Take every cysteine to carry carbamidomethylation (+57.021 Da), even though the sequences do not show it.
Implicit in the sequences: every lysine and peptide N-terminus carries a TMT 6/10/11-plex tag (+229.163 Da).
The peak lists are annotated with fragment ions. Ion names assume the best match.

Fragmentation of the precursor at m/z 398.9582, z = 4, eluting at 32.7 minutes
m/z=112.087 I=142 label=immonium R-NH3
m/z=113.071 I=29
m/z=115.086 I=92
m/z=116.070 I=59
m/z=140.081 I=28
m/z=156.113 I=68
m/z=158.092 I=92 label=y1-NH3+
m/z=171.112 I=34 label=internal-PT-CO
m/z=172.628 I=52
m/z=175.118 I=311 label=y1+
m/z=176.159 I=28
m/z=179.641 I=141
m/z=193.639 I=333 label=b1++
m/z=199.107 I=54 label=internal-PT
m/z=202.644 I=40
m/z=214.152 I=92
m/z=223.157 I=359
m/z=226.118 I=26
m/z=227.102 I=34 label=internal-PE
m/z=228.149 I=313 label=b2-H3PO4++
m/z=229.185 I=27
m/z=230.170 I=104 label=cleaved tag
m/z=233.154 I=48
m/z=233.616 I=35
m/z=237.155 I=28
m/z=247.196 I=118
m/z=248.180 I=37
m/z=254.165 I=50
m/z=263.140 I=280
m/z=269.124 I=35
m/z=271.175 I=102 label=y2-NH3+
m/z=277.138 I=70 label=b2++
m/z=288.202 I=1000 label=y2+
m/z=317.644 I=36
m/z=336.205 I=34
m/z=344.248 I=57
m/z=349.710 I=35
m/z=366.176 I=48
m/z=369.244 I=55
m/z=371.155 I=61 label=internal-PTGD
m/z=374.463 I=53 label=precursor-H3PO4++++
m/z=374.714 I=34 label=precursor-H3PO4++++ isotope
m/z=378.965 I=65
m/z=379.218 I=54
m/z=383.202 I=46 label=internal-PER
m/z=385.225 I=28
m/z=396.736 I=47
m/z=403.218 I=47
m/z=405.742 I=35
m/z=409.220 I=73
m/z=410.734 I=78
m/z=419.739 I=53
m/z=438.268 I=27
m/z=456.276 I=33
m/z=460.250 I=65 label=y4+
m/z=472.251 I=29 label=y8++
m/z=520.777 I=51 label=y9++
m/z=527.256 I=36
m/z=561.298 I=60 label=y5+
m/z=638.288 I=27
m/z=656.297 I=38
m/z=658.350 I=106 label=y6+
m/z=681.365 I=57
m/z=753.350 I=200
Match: RS(ph)PERPTGDLR
Assignment confidence: 0.99
Could also be: nothing close
Mods: phosphorylation on S2
Matched intensity: 52%
Protein: Zinc finger CCCH domain-containing protein 13 (ZC3H13, Q5T200)
Location: 76-86
Protein's organism: Homo sapiens
Stretches of unproven order: E4-R5, G8-D9

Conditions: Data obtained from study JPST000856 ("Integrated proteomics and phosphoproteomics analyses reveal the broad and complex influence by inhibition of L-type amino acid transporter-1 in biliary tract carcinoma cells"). The material is from Homo sapiens. The sample: strain: KKU-213; material: biliary tract cancer cells; extract: IMAC phosphopeptide enrichment. The peptides result from digestion with trypsin. Instrument of acquisition: Q Exactive.